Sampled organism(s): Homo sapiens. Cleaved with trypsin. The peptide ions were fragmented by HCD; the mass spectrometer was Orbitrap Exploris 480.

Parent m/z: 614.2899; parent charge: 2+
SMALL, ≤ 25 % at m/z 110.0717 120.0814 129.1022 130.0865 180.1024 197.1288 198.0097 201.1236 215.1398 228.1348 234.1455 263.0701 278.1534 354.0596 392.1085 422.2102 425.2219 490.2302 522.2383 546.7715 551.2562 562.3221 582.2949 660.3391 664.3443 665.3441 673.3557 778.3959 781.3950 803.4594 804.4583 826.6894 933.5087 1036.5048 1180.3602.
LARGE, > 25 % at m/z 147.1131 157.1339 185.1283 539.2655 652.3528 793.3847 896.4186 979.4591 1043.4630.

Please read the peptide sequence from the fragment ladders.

The precursor m/z of 614.2899 at charge 2+ translates to a neutral mass of 1226.565 Da.

y ions read from the C-terminal end; the starting point is water plus a proton (19.018):
y1 147.1131: +128.0953 = K
y2 278.1534: +131.0403 = M
y3 425.2219: +147.0685 = F
y4 539.2655: +114.0436 = N
y5 652.3528: +113.0873 = L/I
y6 781.3950: +129.0422 = E
y7 896.4186: +115.0236 = D
y8 1043.4630: +147.0444 = M(+15.99)
Final y -> MH+: 184.11 = a gap, perhaps A + L/I

Sequence with mass gaps: [184.11 Da]M[Oxidation]DELNFMK. Read L as L or I.

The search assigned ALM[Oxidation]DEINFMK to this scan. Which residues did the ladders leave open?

184.11: AL, 184.121 by calculation
Whole peptide: calculated 1226.568 Da, measured 1226.565.

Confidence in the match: secure
Ion assignments: 120.0814 = Imm-F; 129.1022 = y1-18; 130.0865 = y1-17; 147.1131 = y1; 157.1339 = a2; 185.1283 = b2; 228.1348 = internal IN; 263.0701 = internal M[Oxidation]D; 278.1534 = y2; 425.2219 = y3; 490.2302 = y8-64^2; 522.2383 = y8^2; 539.2655 = y4; 582.2949 = parent-64^2; 652.3528 = y5; 781.3950 = y6; 896.4186 = y7; 979.4591 = y8-64; 1043.4630 = y8